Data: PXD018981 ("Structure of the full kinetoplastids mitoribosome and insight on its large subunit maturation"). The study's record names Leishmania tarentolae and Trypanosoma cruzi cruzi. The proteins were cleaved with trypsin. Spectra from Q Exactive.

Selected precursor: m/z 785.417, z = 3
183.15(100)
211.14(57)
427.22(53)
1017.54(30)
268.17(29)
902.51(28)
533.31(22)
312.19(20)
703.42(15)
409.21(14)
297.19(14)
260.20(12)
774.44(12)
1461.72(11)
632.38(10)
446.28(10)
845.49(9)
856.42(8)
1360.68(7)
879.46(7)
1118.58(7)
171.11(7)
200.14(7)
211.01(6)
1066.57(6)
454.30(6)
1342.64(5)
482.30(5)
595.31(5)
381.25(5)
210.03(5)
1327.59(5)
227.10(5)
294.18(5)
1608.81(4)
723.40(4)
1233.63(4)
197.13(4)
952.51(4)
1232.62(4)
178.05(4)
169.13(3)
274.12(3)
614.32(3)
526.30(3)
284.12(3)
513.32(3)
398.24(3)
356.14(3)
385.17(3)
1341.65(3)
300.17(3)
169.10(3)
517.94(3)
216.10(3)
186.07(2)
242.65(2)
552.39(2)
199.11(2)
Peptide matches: {"GLPLTDPAKTGANTN[Deamidated]GAAAVSWLK": "99%"}
Modified residues: deamidation on N15
Chemical formula: C104H168N28O34
Theoretical neutral mass: 2353.2278 Da
Share of listed intensity explained: 56%
From protein: Uncharacterized protein (LtaPh_1507700, A0A640KDV4)
Residues: 413-436
Neutral mass: 2353.229 Da
Ion assignments:
internal PLTD 427.22
y(10) 1017.54
b(3) 268.17
y(9) 902.51
y(4) 533.31
internal PLT 312.19
y(6) 703.42
internal PAK 297.19
y(2) 260.20
y(7) 774.44
y(15) 1461.72
y(5) 632.38
y(3) 446.28
y(8) 845.49
y(14) 1360.68
y(18)²⁺ 879.46
y(11) 1118.58
b(2) 171.11
a(5) 454.30
b(5) 482.30
internal PLTDPA 595.31
b(4) 381.25
internal PLT-H2O 294.18
y(12) 13C 1233.63
y(12) 1232.62
b(11)²⁺ 526.30
internal DPA 284.12
internal PAKT 398.24
internal TDPA 385.17